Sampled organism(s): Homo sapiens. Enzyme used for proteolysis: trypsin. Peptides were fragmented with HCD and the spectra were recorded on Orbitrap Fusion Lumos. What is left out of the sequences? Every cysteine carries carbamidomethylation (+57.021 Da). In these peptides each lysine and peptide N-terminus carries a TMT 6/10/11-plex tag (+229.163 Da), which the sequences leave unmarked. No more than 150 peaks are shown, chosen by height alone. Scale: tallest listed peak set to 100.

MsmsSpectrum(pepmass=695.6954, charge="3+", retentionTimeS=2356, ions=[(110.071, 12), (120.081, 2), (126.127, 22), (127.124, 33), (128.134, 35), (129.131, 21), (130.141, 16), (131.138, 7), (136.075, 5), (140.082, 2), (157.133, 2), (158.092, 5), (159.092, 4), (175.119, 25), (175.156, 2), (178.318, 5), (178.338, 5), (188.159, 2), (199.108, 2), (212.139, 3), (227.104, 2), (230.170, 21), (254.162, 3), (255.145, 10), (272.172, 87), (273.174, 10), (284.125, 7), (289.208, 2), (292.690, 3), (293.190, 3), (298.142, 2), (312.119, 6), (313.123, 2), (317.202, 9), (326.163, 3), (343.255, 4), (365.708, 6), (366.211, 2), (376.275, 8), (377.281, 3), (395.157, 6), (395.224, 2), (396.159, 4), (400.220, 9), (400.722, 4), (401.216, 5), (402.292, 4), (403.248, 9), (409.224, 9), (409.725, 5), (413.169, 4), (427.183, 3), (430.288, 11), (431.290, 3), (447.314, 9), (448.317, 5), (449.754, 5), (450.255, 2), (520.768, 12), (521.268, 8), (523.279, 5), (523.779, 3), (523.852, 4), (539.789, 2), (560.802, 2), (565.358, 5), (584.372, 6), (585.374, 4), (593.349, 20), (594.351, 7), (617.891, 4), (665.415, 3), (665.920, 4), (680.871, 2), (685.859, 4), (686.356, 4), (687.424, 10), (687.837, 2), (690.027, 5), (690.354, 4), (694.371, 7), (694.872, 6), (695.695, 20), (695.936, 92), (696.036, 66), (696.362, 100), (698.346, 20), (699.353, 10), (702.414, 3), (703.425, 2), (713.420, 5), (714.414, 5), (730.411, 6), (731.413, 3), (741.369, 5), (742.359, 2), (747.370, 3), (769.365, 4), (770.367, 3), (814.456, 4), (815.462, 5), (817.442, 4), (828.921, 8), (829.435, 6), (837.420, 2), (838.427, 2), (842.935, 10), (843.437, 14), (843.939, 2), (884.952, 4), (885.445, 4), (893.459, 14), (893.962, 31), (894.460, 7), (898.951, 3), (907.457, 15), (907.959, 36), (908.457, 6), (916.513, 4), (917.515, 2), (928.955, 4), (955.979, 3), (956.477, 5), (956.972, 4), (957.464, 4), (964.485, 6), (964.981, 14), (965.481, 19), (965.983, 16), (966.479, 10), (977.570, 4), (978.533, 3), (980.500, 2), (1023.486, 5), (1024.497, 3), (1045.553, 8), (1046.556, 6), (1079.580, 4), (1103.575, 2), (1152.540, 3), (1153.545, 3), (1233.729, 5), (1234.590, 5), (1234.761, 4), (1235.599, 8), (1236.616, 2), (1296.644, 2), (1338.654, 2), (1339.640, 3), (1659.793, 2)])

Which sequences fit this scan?
SLYHSVEWRPAEEPR
Probability correct: 0.99

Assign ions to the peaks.
110.071 H immonium; 126.127 reporter ion; 127.124 reporter ion; 128.134 reporter ion; 129.131 reporter ion; 130.141 reporter ion; 131.138 reporter ion; 136.075 Y immonium; 158.092 y1-NH3; 159.092 W immonium; 175.119 y1; 199.108 internal EP-CO; 227.104 internal EP; 230.170 cleaved tag; 254.162 y2-H2O; 255.145 y2-NH3; 272.172 y2; 273.174 y2 iso1; 289.208 a1; 298.142 internal PAE; 317.202 b1; 365.708 b4 2+; 366.211 b4 2+ iso1; 400.220 b5-H2O 2+; 400.722 b5-H2O 2+ iso1; 401.216 y3; 402.292 a2; 409.224 b5 2+; 409.725 b5 2+ iso1; 427.183 internal PAEE; 430.288 b2; 431.290 b2 iso1; 449.754 b6-H2O 2+; 450.255 b6-H2O 2+ iso1; 520.768 y8 2+; 521.268 y8 2+ iso1; 523.279 b7 2+; 523.779 b7 2+ iso1; 565.358 a3; 593.349 b3; 594.351 b3 iso1; 685.859 b9-NH3 2+; 686.356 b9-NH3 2+ iso1; 690.027 precursor-NH3 3+; 695.695 precursor 3+; 698.346 y6; 699.353 y6 iso1; 702.414 a4; 730.411 b4; 731.413 b4 iso1; 817.442 b5; 837.420 y7-NH3; 838.427 y7-NH3 iso1; 842.935 b12 2+; 843.437 b12 2+ iso1; 843.939 b12 2+ iso2; 884.952 y14 2+; 898.951 b13-NH3 2+; 907.457 b13 2+; 916.513 b6; 917.515 b6 iso1; 955.979 b14 2+; 956.477 b14 2+ iso1; 956.972 b14 2+ iso2; 1045.553 b7; 1046.556 b7 iso1; 1152.540 y9-NH3; 1153.545 y9-NH3 iso1; 1338.654 y11-NH3

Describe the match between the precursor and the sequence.
m/z calculated: 695.6954. Resulting error: +0.1 ppm.

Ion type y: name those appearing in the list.
y1, y2, y3, y6, y8 and y14.

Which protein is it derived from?
Procollagen galactosyltransferase 1 (COLGALT1, Q8NBJ5), residues 110 to 124.

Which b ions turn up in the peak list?
b1, b2, b3, b4, b5, b6, b7, b12, b13 and b14.